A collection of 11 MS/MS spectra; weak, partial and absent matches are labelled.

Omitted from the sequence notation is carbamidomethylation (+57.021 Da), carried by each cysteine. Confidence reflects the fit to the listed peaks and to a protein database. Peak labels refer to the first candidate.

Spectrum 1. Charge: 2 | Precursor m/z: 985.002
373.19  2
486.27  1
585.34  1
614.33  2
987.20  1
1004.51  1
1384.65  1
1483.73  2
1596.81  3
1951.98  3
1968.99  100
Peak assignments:
  373.19 b3
  486.27 b4
  585.34 b5
  614.33 y4
  1004.51 y7
  1384.65 y10
  1483.73 y11
  1596.81 y12
  1968.99 parent
Interpretation: SWVLVDHQYNIYLYR (confidence 0.90)
Elemental formula: C94H133N23O24
Matched intensity: 96%
Bonds covered: 5 of 14
Protein: Tubulin--tyrosine ligase (Ttl, P38585)
Position in protein: 203-217
Taxon: Mus musculus

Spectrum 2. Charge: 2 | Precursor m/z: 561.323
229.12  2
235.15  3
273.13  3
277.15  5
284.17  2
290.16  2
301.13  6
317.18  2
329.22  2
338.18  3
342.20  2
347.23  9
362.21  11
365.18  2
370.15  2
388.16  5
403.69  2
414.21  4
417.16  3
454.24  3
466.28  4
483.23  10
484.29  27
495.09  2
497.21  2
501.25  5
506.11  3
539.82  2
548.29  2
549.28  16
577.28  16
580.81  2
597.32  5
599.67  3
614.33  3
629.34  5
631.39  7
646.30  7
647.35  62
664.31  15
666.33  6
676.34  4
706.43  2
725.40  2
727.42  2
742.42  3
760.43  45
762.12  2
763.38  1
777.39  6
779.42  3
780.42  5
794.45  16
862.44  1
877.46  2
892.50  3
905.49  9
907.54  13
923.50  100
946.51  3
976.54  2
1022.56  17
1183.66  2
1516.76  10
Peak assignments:
  273.13 internal YH-CO
  277.15 internal YI
  301.13 internal YH
  329.22 y3-H2O
  338.18 internal HSL
  347.23 y3
  362.21 b3
  370.15 internal YHS-H2O
  388.16 internal YHS
  414.21 internal IYH
  466.28 y4-H2O
  484.29 y4
  501.25 internal IYHS
  577.28 internal YIYH
  629.34 y5-H2O
  647.35 y5
  742.42 y6-H2O
  760.43 y6
  862.44 b7
  905.49 y7-H2O
  923.50 y7
  1022.56 y8
Interpretation: VVYIYHSLK (confidence 0.99)
Elemental formula: C55H84N12O13
Matched intensity: 65%
Bonds covered: 7 of 8
Protein: Ribosomal oxygenase 2 (Riox2, Q8CD15)
Position in protein: 390-398
Taxon: Mus musculus

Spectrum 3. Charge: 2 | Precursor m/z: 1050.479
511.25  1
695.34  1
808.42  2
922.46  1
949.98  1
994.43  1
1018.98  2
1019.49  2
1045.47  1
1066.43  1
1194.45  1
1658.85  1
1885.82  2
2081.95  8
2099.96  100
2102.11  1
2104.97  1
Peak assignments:
  511.25 y4
  695.34 b6
  808.42 b7
  922.46 b8
  1885.82 y15
  2099.96 parent
Interpretation: LTHDVELNLDYEM(ox)YNSK (confidence 0.90)
Elemental formula: C91H138N22O33S
Matched intensity: 84%
Bonds covered: 5 of 16
Protein: Transferrin receptor protein 1 (Tfrc, Q62351)
Position in protein: 604-620
Taxon: Mus musculus

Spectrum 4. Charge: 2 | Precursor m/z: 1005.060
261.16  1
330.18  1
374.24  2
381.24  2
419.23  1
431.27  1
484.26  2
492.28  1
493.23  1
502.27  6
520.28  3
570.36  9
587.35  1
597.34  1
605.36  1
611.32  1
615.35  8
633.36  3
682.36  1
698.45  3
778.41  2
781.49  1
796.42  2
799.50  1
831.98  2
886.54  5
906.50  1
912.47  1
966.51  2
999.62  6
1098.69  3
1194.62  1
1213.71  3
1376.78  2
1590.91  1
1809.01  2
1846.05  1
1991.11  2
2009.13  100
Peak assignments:
  431.27 b4
  611.32 y6
  682.36 y7
  966.51 y10
  1194.62 y12
  2009.13 parent
Interpretation: VLAFLSLAEVGQVAGPGPQR (confidence 0.90)
Elemental formula: C91H149N25O26
Matched intensity: 56%
Bonds covered: 5 of 19
Protein: Cullin-associated NEDD8-dissociated protein 2 (Cand2, Q6ZQ73)
Position in protein: 840-859
Taxon: Mus musculus

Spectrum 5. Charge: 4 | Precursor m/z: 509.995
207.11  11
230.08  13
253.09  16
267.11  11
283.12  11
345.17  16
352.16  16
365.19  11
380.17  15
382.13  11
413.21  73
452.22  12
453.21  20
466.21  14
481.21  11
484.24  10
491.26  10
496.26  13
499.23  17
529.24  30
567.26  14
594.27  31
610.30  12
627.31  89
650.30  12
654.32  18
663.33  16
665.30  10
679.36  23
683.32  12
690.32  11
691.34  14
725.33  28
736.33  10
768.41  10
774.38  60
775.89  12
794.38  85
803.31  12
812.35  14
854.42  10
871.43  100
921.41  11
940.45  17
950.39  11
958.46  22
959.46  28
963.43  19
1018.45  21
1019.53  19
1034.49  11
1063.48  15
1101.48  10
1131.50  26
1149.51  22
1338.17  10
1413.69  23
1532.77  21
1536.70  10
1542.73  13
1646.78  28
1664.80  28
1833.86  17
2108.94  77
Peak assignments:
  207.11 y3^2
  345.17 a2
  352.16 internal VDH
  382.13 internal DHE
  413.21 y3
  452.22 internal NHLS
  481.21 internal VDHE
  529.24 internal WDNL
  627.31 y5
  725.33 internal PFVDHE
  774.38 y6
  871.43 y7
  940.45 y8-H2O
  958.46 y8
  1149.51 b9-NH3
  1664.80 y14
  1833.86 y15-NH3
Interpretation: WWDNLNHLSPFVDHEK (confidence 0.90)
Elemental formula: C95H129N25O26
Matched intensity: 40%
Bonds covered: 6 of 15
Protein: Isopentenyl-diphosphate Delta-isomerase 1 (Idi1, P58044)
Position in protein: 208-223
Taxon: Mus musculus

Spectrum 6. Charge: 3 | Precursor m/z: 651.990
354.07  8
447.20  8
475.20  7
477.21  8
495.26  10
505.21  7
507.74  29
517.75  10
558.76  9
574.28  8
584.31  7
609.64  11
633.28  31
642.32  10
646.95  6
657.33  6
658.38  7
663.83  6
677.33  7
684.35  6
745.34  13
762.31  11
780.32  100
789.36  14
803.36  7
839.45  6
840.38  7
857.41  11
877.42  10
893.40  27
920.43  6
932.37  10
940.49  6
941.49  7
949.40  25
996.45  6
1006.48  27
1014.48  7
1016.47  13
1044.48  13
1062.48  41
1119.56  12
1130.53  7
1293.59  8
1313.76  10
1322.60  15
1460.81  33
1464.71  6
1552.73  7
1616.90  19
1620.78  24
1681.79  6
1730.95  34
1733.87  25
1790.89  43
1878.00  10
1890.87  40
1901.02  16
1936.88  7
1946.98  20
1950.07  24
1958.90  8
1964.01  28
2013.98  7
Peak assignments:
  495.26 y5
  507.74 y9^2
  642.32 y6
  789.36 y7
  839.45 b8
  940.49 b9
  1014.48 y9
  1620.78 y15
  1733.87 y16
  1790.89 y17
Interpretation: YGLSAHPITPQM(ox)FGYAGK (confidence 0.90)
Elemental formula: C90H132N22O25S
Matched intensity: 18%
Bonds covered: 8 of 17
Protein: Sterol carrier protein 2 (Scp2, P32020)
Position in protein: 151-168
Taxon: Mus musculus

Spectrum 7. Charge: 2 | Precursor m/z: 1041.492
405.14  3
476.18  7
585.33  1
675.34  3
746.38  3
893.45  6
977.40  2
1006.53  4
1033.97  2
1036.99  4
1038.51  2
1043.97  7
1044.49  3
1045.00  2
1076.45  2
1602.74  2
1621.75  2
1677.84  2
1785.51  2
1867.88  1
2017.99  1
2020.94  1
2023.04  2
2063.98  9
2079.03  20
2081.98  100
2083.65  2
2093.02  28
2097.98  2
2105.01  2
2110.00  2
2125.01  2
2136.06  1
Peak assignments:
  405.14 b3
  476.18 b4
  675.34 y6
  746.38 y7
  893.45 y8
  977.40 b9
  1006.53 y9
  1076.45 b10
  1677.84 y16
  2081.98 parent
Interpretation: M(ox)QEAPDSTTVIFAGDTNLR (confidence 0.90)
Elemental formula: C87H140N24O33S
Matched intensity: 56%
Bonds covered: 7 of 18
Protein: Tyrosyl-DNA phosphodiesterase 2 (Tdp2, Q9JJX7)
Position in protein: 258-276
Taxon: Mus musculus

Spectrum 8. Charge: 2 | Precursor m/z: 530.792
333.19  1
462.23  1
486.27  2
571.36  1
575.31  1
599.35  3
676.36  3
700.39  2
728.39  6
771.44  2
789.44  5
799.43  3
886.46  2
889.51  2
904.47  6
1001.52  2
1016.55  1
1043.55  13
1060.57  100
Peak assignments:
  333.19 y3
  462.23 y4
  486.27 b4
  571.36 a5
  575.31 y5
  599.35 b5
  676.36 y6
  700.39 a6
  728.39 b6
  771.44 y7-H2O
  789.44 y7
  799.43 b7
  886.46 b8
  904.47 y8
  1060.57 parent
Interpretation: RDITLEASR (confidence 0.99)
Elemental formula: C43H77N15O16
Matched intensity: 89%
Bonds covered: 8 of 8
Protein: Serine/threonine-protein phosphatase 2A 55 kDa regulatory subunit B alpha isoform (Ppp2r2a, Q6P1F6)
Position in protein: 375-383
Taxon: Mus musculus

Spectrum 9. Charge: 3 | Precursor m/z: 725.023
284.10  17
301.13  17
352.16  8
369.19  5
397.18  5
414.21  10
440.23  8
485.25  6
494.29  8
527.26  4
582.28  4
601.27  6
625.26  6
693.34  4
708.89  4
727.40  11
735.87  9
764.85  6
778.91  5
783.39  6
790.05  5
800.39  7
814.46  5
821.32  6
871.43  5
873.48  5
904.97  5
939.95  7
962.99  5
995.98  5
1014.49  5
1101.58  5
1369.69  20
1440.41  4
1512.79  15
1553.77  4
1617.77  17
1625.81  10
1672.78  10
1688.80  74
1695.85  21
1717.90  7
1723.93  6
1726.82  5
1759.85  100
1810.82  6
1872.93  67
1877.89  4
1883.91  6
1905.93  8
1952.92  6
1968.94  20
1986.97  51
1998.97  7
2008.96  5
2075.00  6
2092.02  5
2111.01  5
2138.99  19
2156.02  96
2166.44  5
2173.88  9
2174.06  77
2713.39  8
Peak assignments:
  284.10 b2-NH3
  301.13 b2
  397.18 b3-NH3
  414.21 b3
  485.25 b4
  494.29 y4
  527.26 internal FIEH
  735.87 y12^2
  873.48 y7
  1369.69 y11
  1553.77 y13-CH4SO
  1617.77 y13
  1688.80 y14
  1695.85 y15-CH4SO
  1759.85 y15
  1872.93 y16
  1968.94 y17-H2O
  1986.97 y17
Interpretation: WNLAAM(ox)TPHDFIEHFLSK (confidence 0.99)
Elemental formula: C101H145N25O27S
Matched intensity: 49%
Bonds covered: 9 of 17
Protein: G1/S-specific cyclin-D1 (Ccnd1, P25322)
Position in protein: 150-167
Taxon: Mus musculus

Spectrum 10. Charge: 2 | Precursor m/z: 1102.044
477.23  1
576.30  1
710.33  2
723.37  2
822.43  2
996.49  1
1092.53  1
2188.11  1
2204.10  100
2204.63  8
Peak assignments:
  477.23 b4
  576.30 b5
  723.37 b6
  822.43 b7
  996.49 y9
Interpretation: VTFEVFVQADAPHGVAWDSK (confidence 0.90)
Elemental formula: C102H147N25O30
Matched intensity: 6%
Bonds covered: 5 of 19
Protein: Ubiquitin carboxyl-terminal hydrolase 7 (Usp7, Q6A4J8)
Position in protein: 190-209
Taxon: Mus musculus

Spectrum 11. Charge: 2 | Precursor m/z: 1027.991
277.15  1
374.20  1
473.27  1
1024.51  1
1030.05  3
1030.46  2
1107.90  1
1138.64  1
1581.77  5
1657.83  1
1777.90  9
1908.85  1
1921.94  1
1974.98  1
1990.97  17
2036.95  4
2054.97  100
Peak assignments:
  1657.83 y13
  1908.85 b15
  2054.97 parent
Interpretation: M(ox)SYLELM(ox)EHPFFTLHK (confidence 0.60); another sequence or form (confidence 0.40)

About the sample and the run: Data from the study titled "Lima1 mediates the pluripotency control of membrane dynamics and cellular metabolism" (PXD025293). The sample under study is from Mus musculus. Digestion enzyme: trypsin. Spectra were acquired on timsTOF Pro. Fragments with a clear isotope pattern were recalculated as singly charged ions.